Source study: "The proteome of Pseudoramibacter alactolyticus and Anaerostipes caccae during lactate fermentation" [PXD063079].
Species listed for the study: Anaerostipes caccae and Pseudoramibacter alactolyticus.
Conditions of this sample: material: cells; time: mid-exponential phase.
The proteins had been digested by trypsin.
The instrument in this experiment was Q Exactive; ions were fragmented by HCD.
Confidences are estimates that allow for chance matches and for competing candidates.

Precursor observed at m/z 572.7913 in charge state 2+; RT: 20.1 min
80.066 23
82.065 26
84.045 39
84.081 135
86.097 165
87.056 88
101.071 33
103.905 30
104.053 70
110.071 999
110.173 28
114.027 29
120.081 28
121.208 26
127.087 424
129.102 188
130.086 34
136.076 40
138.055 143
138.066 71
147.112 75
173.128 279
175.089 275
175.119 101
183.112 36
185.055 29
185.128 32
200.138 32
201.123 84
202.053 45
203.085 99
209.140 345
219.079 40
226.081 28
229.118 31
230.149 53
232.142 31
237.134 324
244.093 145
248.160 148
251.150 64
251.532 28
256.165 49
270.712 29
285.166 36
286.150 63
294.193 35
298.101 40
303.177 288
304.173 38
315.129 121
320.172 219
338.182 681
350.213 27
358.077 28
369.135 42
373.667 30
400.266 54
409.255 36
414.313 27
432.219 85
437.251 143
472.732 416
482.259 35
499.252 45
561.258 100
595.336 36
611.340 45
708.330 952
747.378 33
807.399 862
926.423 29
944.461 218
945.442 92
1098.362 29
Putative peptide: SLHVFEEQR (confident)
Molecular formula: C50H77N15O16; Calculated mass: 1143.5673 Da; Precursor error: +0.7 ppm; Backbone bonds with an ion: 7 of 8; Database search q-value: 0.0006; From protein: Putative iron-sulfur cluster-binding protein (HMP0721_2473, E6MKD7); Residues: 624-632; Organism: Pseudoramibacter alactolyticus; Measured neutral mass: 1143.568 Da; Order taken from the database: S1-L2
Labelled peaks: 110.071 imm H, 708.330 y5, 807.399 y6, 338.182 b3, 472.732 y7++, 209.140 internal-HV-CO, 237.134 internal-HV, 303.177 y2, 173.128 a2, 320.172 b3-H2O, 944.461 y7, 86.097 imm L/I, 437.251 b4, 175.119 y1, 561.258 y4, 432.219 y3, 201.123 b2, 251.150 internal-LH, 286.150 y2-NH3, 84.045 imm E-H2O, 285.166 y2-H2O, 409.255 a4, 183.112 b2-H2O, 101.071 imm Q, 120.081 imm F